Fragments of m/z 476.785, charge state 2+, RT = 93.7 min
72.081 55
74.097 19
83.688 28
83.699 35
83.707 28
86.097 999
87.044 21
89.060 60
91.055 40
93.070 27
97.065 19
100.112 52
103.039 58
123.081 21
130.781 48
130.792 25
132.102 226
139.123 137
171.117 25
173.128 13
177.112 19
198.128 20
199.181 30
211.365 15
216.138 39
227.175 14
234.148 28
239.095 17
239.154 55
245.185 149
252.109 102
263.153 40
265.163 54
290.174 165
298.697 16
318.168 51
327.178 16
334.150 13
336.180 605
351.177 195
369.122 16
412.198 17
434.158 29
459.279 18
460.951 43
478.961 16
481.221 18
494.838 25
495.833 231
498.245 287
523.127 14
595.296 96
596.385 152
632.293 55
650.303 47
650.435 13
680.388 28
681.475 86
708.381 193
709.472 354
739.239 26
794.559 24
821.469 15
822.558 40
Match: NHVFPLLL, 0.99
Modifications: none
Molecular formula: C47H73N11O10
Theoretical neutral mass: 951.5542 Da
Order not fixed by the main ion series: N1-H2
Fragment assignments: {"132.102": "y1", "245.185": "y2", "252.109": "b2", "351.177": "b3", "498.245": "b4", "595.296": "b5", "708.381": "b6", "821.469": "b7", "227.175": "y2-H2O", "334.150": "b3-NH3", "481.221": "b4-NH3", "680.388": "a6", "72.081": "imm V", "86.097": "imm L/I"}

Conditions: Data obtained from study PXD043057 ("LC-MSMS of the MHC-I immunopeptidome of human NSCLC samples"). The sample derives from Homo sapiens. Sample details: material: lung tumor tissue; clinical group: non-small cell lung carcinoma; extract: MHC class I immunoprecipitation (W6/32), eluted peptides. Undigested sample; no protease applied. Analysis was carried out on orbitrap.